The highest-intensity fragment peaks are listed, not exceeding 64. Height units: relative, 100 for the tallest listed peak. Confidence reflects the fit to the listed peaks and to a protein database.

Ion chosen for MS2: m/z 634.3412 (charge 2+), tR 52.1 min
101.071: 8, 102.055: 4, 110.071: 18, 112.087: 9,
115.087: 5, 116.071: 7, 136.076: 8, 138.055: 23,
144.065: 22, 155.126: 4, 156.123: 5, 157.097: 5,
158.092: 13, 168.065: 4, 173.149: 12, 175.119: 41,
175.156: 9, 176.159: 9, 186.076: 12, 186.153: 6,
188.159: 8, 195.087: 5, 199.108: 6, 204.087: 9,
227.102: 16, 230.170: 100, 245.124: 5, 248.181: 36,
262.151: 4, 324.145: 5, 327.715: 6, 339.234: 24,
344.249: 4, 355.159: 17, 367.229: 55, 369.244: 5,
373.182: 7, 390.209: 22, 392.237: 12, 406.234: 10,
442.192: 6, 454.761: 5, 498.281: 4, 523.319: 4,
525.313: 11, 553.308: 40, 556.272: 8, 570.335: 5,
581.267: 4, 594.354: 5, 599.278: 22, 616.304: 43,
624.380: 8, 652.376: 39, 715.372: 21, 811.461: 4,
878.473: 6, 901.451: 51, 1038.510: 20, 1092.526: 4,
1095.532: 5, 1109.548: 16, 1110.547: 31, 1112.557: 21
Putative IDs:
* (tmt)-HWVPEQSR	very high
Elemental formula: C54[13C]4H87N16[15N]O15; Precursor error: +0.5 ppm; Bonds covered: 6 of 7; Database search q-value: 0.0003; Order not fixed by the main ion series: P4-E5
Peaks accounted for:
101.071: 8 [imm Q], 102.055: 4 [imm E], 110.071: 18 [imm H], 112.087: 9 [imm R-NH3],
115.087: 5 [none], 116.071: 7 [none], 136.076: 8 [none], 138.055: 23 [none],
144.065: 22 [none], 155.126: 4 [none], 156.123: 5 [none], 157.097: 5 [none],
158.092: 13 [y1-NH3], 168.065: 4 [none], 173.149: 12 [none], 175.119: 41 [y1],
175.156: 9 [none], 176.159: 9 [none], 186.076: 12 [none], 186.153: 6 [none],
188.159: 8 [none], 195.087: 5 [none], 199.108: 6 [int. PE-CO], 204.087: 9 [none],
227.102: 16 [int. PE], 230.170: 100 [tag ion], 245.124: 5 [y2-NH3], 248.181: 36 [none],
262.151: 4 [y2], 324.145: 5 [none], 327.715: 6 [none], 339.234: 24 [a1],
344.249: 4 [none], 355.159: 17 [int. PEQ], 367.229: 55 [b1], 369.244: 5 [none],
373.182: 7 [y3-NH3], 390.209: 22 [y3], 392.237: 12 [none], 406.234: 10 [none],
442.192: 6 [int. PEQS], 454.761: 5 [none], 498.281: 4 [none], 523.319: 4 [none],
525.313: 11 [a2], 553.308: 40 [b2], 556.272: 8 [none], 570.335: 5 [none],
581.267: 4 [none], 594.354: 5 [none], 599.278: 22 [y5-NH3], 616.304: 43 [y5],
624.380: 8 [a3], 652.376: 39 [b3], 715.372: 21 [y6], 811.461: 4 [none],
878.473: 6 [b5], 901.451: 51 [y7], 1038.510: 20 [none], 1092.526: 4 [none],
1095.532: 5 [none], 1109.548: 16 [none], 1110.547: 31 [none], 1112.557: 21 [none]

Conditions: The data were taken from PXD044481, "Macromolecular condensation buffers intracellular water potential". The biological material was derived from Mus musculus. Proteolytic enzyme: trypsin. Fragment spectra were generated by HCD and measured on Q Exactive.